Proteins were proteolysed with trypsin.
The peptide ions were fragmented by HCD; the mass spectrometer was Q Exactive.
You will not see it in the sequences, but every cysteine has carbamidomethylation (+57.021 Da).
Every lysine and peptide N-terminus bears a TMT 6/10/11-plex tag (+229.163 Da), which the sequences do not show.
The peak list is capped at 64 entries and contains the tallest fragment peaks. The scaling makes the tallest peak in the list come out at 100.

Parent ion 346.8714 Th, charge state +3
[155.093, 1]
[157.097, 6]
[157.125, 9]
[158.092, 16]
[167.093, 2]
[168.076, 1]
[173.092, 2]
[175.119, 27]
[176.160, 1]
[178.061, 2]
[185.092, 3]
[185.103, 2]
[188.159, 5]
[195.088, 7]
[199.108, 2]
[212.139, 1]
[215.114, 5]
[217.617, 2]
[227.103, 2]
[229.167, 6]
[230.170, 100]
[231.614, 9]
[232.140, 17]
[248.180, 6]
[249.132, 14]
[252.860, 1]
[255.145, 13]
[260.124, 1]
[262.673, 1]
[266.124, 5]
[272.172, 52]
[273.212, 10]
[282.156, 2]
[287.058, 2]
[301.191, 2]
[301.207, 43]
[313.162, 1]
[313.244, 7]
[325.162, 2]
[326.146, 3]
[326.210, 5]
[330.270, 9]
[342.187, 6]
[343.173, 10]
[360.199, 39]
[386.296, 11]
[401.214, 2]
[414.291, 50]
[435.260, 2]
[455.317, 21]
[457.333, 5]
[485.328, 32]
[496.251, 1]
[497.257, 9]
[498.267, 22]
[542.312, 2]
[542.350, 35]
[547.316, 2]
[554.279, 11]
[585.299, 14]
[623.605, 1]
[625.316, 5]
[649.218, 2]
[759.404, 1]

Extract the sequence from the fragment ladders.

At charge 3+, a precursor m/z of 346.8714 gives a neutral mass of 1037.592 Da.

Starting from water plus a proton (19.018), the y series reads from the C-terminus:
y1 175.119: +156.101 = R
y2 232.140: +57.021 = G
y3 360.199: +128.059 = Q
y4 497.257: +137.058 = H
y5 554.279: +57.022 = G
y6 625.316: +71.037 = A
What is left from the last y ion to MH+: 413.28 = a gap that may be A + L/I, after taking off the terminal +229.16 (this step gives no order)

b ladder from the N-terminus, baseline proton = 1.007:
b1 301.207: +300.200 = A with the terminal +229.16
b2 414.291: +113.084 = L/I
b3 485.328: +71.037 = A
b4 542.350: +57.022 = G

The peptide that matches is ALAGHQGR, with a calculated mass of 1037.593 Da. Note that the steps do not separate L from I.

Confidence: very high
Assigned peaks: 175.119 is y1+ | 232.140 is y2+ | 360.199 is y3+ | 497.257 is y4+ | 249.132 is y4++ | 554.279 is y5+ | 625.316 is y6+ | 313.162 is y6++ | 301.207 is b1+ | 414.291 is b2+ | 485.328 is b3+ | 542.350 is b4+ | 158.092 is y1-NH3+ | 215.114 is y2-NH3+ | 342.187 is y3-H2O+ | 343.173 is y3-NH3+ | 273.212 is a1+ | 386.296 is a2+ | 457.333 is a3+ | 167.093 is internal-GH-CO | 195.088 is internal-GH | 266.124 is internal-HQ | 230.170 is intact tag